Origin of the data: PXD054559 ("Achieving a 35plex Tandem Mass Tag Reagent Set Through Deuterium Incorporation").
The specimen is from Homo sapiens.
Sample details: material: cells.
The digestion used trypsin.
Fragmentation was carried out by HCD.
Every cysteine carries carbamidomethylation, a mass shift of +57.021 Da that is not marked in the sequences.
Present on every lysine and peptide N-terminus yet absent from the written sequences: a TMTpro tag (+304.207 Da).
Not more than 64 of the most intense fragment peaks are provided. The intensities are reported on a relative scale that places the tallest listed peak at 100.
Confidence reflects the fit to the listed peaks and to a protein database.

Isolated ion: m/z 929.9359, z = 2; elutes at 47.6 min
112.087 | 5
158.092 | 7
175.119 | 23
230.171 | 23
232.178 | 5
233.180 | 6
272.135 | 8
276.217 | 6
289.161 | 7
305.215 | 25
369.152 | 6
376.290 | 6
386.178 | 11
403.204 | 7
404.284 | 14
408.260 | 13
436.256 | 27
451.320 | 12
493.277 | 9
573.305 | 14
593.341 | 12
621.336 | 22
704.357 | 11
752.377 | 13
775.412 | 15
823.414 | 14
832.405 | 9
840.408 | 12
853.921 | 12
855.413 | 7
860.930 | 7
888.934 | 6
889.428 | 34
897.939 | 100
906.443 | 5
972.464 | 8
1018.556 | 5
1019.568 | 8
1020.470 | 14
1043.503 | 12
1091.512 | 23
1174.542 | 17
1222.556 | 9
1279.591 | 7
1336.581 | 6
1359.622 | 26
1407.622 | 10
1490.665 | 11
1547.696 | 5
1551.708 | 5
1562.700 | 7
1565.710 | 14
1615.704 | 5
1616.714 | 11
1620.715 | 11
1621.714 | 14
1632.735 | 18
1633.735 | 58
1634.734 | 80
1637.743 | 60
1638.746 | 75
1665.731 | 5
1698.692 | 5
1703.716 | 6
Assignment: MGQMAM(ox)GGAMGINNR
Confidence in the match: moderate
Also possible: MGQM(ox)AMGGAMGINNR (very low)
The doubt is over which residue is modified.
Protein match: Non-POU domain-containing octamer-binding protein (NONO, Q15233)
Taxon: Homo sapiens
Observed mass: 1857.857 Da
Interpreted peaks, assuming the first:
mz,ion
175.12,y1 +R
289.16,y2 +N
403.20,y3 +N
573.31,y5 +GI
704.36,y6 +M
832.41,y8 +GA
889.43,y9 +G
436.26,b1 +M
493.28,b2 +G
621.34,b3 +Q
752.38,b4 +M
823.41,b5 +A
158.09,y1-NH3
272.14,y2-NH3
386.18,y3-NH3
972.46,y10-CH4SO
1043.50,y11-CH4SO
1174.54,y12-CH4SO
1359.62,y14-CH4SO
906.44,b6-CH4SO
1279.59,b11-CH4SO
408.26,a1
593.34,a3
897.94,parent-CH4SO(2+)
112.09,imm(R-NH3)
305.22,cleaved tag